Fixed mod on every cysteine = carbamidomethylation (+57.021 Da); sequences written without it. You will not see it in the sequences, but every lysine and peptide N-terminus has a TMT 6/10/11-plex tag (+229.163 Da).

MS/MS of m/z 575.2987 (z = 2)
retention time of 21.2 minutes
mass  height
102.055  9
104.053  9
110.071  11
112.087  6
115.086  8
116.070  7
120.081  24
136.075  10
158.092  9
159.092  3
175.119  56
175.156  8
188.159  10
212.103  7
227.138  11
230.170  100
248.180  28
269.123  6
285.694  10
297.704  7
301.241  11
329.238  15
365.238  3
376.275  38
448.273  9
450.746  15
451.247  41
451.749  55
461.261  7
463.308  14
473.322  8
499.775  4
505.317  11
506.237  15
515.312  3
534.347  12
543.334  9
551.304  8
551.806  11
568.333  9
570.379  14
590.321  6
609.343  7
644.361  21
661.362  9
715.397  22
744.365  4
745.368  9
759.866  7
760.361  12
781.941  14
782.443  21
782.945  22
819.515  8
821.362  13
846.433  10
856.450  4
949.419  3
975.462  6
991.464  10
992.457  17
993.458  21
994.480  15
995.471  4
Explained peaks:
175.119 y1
506.237 y4
821.362 y6
329.238 b1
515.312 b2
644.361 b3
715.397 b4
846.433 b5
975.462 b6
158.092 y1-NH3
301.241 a1
102.055 immonium E
104.053 immonium M
112.087 immonium R-NH3
159.092 immonium W
230.170 whole tag
Peptide: VWEAMER
Estimated probability: 99%
Chemical formula: C48[13C]4H81N12[15N]O14S
Explained intensity: 34%
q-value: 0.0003
Measured neutral mass: 1148.583 Da
Residues the ladder does not order: none

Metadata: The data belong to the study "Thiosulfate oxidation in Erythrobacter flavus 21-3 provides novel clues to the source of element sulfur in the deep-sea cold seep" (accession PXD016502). Sample source (organism): Qipengyuania flava. The proteins were cleaved with trypsin. Mass spectrometer Q Exactive Plus, fragmentation HCD.